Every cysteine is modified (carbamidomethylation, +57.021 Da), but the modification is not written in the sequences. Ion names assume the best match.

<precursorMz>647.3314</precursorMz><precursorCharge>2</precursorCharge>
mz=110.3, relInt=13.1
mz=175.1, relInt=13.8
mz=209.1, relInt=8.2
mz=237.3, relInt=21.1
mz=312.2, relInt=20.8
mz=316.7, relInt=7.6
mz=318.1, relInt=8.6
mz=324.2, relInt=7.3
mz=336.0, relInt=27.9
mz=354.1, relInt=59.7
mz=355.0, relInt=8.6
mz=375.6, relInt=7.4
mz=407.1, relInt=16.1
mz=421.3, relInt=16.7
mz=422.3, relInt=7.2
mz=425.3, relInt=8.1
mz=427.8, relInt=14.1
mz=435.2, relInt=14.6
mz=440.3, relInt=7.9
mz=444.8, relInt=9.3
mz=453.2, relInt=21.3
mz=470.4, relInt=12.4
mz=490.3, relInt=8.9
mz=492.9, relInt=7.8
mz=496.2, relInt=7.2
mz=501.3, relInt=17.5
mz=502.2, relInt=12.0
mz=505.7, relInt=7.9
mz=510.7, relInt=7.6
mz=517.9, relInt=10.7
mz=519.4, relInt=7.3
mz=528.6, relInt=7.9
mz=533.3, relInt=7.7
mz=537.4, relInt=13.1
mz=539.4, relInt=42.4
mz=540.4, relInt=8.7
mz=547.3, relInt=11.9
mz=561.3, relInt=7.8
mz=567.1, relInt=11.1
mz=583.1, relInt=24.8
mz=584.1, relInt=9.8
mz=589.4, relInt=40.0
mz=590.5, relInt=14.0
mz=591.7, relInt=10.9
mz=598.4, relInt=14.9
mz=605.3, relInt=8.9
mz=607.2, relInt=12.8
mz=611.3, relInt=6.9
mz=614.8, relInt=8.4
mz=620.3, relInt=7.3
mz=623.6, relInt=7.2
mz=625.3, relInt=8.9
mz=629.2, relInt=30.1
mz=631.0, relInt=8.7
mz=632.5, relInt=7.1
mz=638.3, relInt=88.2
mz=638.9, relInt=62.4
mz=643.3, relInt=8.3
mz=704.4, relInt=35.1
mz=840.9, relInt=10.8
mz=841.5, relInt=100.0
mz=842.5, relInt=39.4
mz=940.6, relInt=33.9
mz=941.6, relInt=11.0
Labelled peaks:
175.1 y1 +R
490.3 y4 +TIT
589.4 y5 +V
704.4 y6 +D
841.5 y7 +H
421.3 y7 2+
940.6 y8 +V
539.4 y9 2+ +H
583.1 y10 2+ +S
354.1 b3 +ESH
453.2 b4 +V
435.2 b4-H2O
425.3 a4
638.3 p-H2O 2+
355.0 b3 M+1
590.5 y5 M+1
842.5 y7 M+1
941.6 y8 M+1
Best hit: ESHVHDVTITR
Chance of being right: 99%
Modified residues: none
Elemental formula: C54H88N18O19
Precursor error: +0.7 ppm
Bond coverage: 8 of 10
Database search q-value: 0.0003
Protein match: Inosine-5'-monophosphate dehydrogenase (guaB, A0A1S1P243)
Residues: 478-488
Organism: Methylorubrum extorquens

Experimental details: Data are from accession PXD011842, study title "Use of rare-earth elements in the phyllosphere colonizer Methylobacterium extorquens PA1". Material from Methylorubrum extorquens PA1 was analysed. Experimental condition: strain: PA1; material: bacterial cells. Peptides were produced with trypsin as the protease. Which instrument and fragmentation? Orbitrap Fusion and HCD. Fragment masses are of low resolution, good to about 0.5 m/z.